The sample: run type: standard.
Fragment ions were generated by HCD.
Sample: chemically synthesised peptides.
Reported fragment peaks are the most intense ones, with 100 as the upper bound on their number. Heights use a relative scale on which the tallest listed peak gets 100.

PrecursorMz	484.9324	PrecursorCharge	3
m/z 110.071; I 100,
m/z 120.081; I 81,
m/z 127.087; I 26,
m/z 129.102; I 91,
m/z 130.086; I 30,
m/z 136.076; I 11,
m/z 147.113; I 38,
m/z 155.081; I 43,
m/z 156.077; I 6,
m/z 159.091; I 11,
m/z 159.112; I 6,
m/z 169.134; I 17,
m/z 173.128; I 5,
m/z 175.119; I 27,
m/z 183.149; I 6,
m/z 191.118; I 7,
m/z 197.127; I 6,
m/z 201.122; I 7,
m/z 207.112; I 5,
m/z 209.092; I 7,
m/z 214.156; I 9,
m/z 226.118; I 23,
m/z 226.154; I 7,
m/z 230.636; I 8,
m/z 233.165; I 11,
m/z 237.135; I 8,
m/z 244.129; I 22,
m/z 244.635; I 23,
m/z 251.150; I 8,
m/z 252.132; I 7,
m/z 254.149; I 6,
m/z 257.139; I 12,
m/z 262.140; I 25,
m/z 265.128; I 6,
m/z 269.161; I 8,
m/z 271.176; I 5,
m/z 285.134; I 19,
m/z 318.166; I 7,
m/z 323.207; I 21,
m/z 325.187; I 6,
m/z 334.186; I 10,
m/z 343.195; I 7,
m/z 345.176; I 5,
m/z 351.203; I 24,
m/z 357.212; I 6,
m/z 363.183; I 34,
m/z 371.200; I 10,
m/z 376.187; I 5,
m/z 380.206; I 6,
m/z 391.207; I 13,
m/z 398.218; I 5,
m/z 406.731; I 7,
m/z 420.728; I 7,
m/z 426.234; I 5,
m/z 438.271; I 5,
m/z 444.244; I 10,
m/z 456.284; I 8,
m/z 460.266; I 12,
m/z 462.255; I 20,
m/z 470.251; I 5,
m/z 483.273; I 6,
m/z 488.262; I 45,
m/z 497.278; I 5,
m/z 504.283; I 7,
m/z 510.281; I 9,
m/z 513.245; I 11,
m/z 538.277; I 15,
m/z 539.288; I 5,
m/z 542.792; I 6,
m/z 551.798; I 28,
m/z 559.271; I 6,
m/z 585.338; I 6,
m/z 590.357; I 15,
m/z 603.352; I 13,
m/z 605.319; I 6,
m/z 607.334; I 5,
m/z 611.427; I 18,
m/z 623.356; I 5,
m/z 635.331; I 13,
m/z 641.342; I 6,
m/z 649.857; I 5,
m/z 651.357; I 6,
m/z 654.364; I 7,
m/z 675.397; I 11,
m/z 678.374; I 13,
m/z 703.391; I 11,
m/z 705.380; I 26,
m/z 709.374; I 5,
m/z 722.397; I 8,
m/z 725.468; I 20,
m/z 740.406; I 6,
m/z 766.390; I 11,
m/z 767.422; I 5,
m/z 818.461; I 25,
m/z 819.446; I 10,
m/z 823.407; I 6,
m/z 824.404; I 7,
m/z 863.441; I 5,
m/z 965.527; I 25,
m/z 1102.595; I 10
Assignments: y1 147.113; y2 262.140; y3 363.183; y4 462.255; y5 590.357; y6 705.380; y7 818.461; y8 965.527; y8^2 483.273; y9 1102.595; y9^2 551.798; y11^2 649.857; y12^2 678.374; b2 155.081; b3 252.132; b4 351.203; b5 488.262; b5^2 244.635; b6 635.331; b6^2 318.166; b8 863.441; y1-18 129.102; y1-17 130.086; y2-18 244.129; y3-18 345.176; y4-18 444.244; y9-18^2 542.792; y11-17^2 641.342; b5-18 470.251; a2 127.087; a4 323.207; a5 460.266; a6 607.334; internal PV-28 169.134; internal VT-28 173.128; internal PV 197.127; internal VT 201.122; internal VH 237.135; internal GPV 254.149; internal HF-28 257.139; internal HF 285.134; internal PVH 334.186; internal DKV 343.195; internal IDK 357.212; internal FID 376.187; internal GPVH 391.207; internal HFI 398.218; internal IDKV 456.284; internal FIDK 504.283; internal HFID 513.245; Imm-H 110.071; Imm-F 120.081
Suggested sequence: PGPVHFIDKVTDK (confidence 0.99)
PTMs: none
Calculated monoisotopic mass: 1451.7773 Da
Mass error: -1.3 ppm
Precursor neutral mass: 1451.775 Da
Order not shown by the fragments: none